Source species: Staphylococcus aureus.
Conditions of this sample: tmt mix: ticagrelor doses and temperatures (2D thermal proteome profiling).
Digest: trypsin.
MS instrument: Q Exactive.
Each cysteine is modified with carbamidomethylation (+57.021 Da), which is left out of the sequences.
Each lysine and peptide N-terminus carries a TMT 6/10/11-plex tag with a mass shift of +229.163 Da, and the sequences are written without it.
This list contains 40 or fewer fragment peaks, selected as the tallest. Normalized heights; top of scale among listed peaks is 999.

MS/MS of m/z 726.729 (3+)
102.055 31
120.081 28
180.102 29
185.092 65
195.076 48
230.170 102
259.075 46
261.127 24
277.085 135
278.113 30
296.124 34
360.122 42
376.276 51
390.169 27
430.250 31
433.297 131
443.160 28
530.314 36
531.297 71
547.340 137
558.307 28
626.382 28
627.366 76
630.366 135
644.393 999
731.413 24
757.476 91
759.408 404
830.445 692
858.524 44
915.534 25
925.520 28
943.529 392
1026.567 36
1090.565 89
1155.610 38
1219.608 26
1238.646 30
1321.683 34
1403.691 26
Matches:
1. AETVEALM(ox)ETTLPNGK (prob. 99%)
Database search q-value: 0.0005 | Source protein: Elongation factor Ts (tsf, P64054) | Observed mass: 2177.165 Da | Order not fixed by the main ion series: A1-E2
Fragment annotation: 376.276 = y1; 433.297 = y2; 547.340 = y3; 644.393 = y4; 757.476 = y5; 858.524 = y6; 430.250 = b2; 531.297 = b3; 630.366 = b4; 759.408 = b5; 830.445 = b6; 943.529 = b7; 1090.565 = b8; 1219.608 = b9; 530.314 = y3-NH3; 626.382 = y4-H2O; 627.366 = y4-NH3; 925.520 = b7-H2O; 1026.567 = b8-CH4SO; 1155.610 = b9-CH4SO; 1403.691 = b11-H2O; 731.413 = a5; 915.534 = a7; 259.075 = int. M(ox)E-H2O; 261.127 = int. LM(ox); 277.085 = int. M(ox)E; 390.169 = int. LM(ox)E; 102.055 = imm E; 230.170 = cleaved tag